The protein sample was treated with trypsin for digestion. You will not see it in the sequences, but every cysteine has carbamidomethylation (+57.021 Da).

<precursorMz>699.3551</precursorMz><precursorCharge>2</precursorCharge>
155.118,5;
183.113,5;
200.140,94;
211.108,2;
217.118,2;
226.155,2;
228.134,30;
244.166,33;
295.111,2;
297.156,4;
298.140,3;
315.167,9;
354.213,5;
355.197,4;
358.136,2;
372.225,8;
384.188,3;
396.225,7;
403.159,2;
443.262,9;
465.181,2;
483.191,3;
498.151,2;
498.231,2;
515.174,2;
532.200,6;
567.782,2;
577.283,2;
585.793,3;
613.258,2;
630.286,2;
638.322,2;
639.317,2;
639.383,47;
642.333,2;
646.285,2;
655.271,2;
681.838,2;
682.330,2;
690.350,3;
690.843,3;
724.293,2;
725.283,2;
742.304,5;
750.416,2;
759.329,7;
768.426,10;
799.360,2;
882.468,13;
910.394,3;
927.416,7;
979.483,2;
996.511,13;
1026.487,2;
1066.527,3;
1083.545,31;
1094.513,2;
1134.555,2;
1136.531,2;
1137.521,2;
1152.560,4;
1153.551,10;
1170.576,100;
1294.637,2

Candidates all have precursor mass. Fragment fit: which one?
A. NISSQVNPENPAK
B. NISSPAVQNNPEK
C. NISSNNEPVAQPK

Answer C: NISSNNEPVAQPK. Matched b and y ions per candidate: 7 for A, 7 for B and 16 for C.

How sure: very strong
Fragment ions: 200.140 is a2, 211.108 is b2-NH3, 226.155 is y2-H2O, 228.134 is b2, 244.166 is y2, 297.156 is b3-H2O, 298.140 is b3-NH3, 315.167 is b3, 354.213 is y3-H2O, 355.197 is y3-NH3, 358.136 is internal NNE, 372.225 is y3, 384.188 is b4-H2O, 396.225 is internal PVAQ, 403.159 is internal SSNN, 443.262 is y4, 498.231 is b5-H2O, 577.283 is y11-NH3^2+, 585.793 is y11^2+, 613.258 is b6-NH3, 630.286 is b6, 639.383 is y6, 642.333 is y12^2+, 690.350 is precursor-H2O^2+, 690.843 is precursor-NH3^2+, 742.304 is b7-NH3, 750.416 is y7-H2O, 759.329 is b7, 768.426 is y7, 882.468 is y8, 979.483 is y9-NH3, 996.511 is y9, 1026.487 is b10, 1066.527 is y10-NH3, 1083.545 is y10, 1136.531 is b11-H2O, 1137.521 is b11-NH3, 1152.560 is y11-H2O, 1153.551 is y11-NH3, 1170.576 is y11